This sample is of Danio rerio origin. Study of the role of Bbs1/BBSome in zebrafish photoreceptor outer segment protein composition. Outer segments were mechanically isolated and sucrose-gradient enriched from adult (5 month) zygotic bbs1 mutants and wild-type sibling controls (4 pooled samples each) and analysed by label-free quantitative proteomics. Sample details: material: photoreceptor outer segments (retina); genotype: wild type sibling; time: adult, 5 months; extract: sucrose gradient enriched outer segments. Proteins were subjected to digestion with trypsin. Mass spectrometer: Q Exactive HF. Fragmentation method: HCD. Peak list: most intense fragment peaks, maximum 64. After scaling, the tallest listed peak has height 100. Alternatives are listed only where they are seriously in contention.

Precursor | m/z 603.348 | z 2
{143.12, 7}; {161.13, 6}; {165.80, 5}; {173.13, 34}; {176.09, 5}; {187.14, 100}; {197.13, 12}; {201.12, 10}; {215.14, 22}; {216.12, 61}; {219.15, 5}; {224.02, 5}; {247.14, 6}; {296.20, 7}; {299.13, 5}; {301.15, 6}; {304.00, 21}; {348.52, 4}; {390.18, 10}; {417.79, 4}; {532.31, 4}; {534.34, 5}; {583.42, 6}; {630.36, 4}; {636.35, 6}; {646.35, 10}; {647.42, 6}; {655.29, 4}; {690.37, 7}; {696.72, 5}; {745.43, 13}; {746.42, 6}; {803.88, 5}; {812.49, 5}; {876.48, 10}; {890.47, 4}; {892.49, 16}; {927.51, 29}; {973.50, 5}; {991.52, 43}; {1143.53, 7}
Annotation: y5 (532.31), y6 (646.35), y7 (745.43), y8 (892.49), b2 (215.14), y3-NH3 (301.15), b2-H2O (197.13), b3-H2O (296.20), a2 (187.14)
Leading candidate: LTVFVNTLNGK - 99%
Modified residues: none | Calculated mass: 1204.6816 Da | Matched intensity: 36% | Bond coverage: 5 of 10 | From protein: 26S proteasome non-ATPase regulatory subunit 4 (psmd4b, Q561Y1) | Residues: 153-163 | Organism: Danio rerio | Order not shown by the fragments: L1-T2, T7-K11